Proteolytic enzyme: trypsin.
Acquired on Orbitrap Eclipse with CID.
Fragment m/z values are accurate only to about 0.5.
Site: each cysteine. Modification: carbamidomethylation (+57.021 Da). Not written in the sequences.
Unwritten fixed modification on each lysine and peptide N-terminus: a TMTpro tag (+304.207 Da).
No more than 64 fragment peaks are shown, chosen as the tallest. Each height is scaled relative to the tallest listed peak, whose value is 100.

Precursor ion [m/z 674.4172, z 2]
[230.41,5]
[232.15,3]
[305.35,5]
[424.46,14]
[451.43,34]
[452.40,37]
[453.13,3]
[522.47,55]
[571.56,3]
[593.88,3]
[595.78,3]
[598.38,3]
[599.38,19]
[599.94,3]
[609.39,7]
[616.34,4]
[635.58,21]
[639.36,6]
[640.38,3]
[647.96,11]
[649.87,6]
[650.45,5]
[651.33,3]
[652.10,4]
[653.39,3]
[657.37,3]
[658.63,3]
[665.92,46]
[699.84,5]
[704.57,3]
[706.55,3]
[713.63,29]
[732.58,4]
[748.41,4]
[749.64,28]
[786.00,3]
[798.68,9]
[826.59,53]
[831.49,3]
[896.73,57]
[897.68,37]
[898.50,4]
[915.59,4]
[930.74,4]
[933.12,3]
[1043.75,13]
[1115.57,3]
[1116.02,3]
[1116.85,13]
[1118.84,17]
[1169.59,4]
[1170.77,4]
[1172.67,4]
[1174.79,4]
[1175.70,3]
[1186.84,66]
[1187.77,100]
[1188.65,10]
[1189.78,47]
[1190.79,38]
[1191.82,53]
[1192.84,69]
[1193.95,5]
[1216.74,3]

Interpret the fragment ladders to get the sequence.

For the precursor at m/z 674.4172 in charge state 2+, the neutral mass is 1346.820 Da.

In the y series, reading runs from the C-terminus and begins at water plus a proton (19.018):
y1 451.43: +432.41 = K(+304.21)
y2 522.47: +71.04 = A
y(n) 650.45: +127.98 = a gap that could be Q, or A + G
y(n) 749.64: +99.19 = V
y(n) 896.73: +147.09 = F
Mass difference, last y ion to MH+: 451.10 = F with the terminal +304.21

With a proton (1.007) as the starting point, the b ladder from the N-terminus reads:
b1 452.40: +451.39 = F with the terminal +304.21
b2 599.38: +146.98 = F
b(n) 826.59: +227.21 = a gap that could be A + R, or L/I + N, or Q + V
Step from the last b ion to MH+ less water: 503.23 = a gap that could be A + K(+304.21)

These singly charged ions give only part of the sequence: FFV(127.98 Da)AK.

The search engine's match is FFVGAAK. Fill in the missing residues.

127.98 = GA (calculated 128.059)
Total: 1346.821 Da calculated, 1346.820 Da from the precursor.

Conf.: very strong
Assignments: y6 = 896.73, y2 = 522.47, b5 = 826.59, b1 = 452.40, y1 = 451.43, y5 = 749.64, b2 = 599.38, a1 = 424.46, a5 = 798.68, y4 = 650.45, y5-NH3 = 732.58, a2 = 571.56